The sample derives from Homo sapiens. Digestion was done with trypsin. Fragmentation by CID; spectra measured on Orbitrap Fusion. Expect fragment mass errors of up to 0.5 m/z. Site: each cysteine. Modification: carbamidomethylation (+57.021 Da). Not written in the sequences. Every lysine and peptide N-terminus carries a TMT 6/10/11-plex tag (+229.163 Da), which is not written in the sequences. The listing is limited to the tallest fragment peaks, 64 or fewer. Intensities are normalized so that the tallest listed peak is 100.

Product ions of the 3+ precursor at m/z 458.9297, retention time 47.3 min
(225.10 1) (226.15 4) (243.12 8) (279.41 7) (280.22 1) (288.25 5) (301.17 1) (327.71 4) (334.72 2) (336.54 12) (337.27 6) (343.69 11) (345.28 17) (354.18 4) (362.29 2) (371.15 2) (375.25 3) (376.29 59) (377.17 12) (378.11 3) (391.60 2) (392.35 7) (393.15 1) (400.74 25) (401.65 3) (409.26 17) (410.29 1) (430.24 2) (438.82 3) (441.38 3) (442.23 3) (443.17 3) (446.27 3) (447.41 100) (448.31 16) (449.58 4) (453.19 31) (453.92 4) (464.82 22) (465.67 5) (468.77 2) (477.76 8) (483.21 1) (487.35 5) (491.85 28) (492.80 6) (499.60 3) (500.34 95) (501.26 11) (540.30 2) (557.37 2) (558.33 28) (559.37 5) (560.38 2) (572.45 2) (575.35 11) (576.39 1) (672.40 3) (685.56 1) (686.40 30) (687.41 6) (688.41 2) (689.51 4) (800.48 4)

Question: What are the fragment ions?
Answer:
376.29	y1 +K
447.41	y2 +A
575.35	y3 +Q
288.25	y3²⁺
689.51	y4 +N
345.28	y4²⁺
409.26	y5²⁺ +Q
487.35	b3 +AEG
558.33	b4 +A
686.40	b5 +Q
343.69	b5²⁺
400.74	b6²⁺ +N
500.34	b8²⁺ +QA
672.40	y4-NH3
453.19	precursor-H2O³⁺
377.17	y1 isotope
448.31	y2 isotope
559.37	b4 isotope
576.39	y3 isotope
687.41	b5 isotope

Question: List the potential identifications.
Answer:
1. AEGAQNQAK | 99%

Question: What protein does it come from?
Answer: Ribosome-binding protein 1 (RRBP1, Q9P2E9), residues 292 to 300.

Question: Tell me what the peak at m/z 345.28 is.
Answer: Ion: y4²⁺. m/z: 345.28. Corresponds to the last 4 residues (NQAK), charge 2+.

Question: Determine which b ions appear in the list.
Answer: b3, b4, b5, b6 and b8.

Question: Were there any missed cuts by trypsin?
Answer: Missed sites: 0.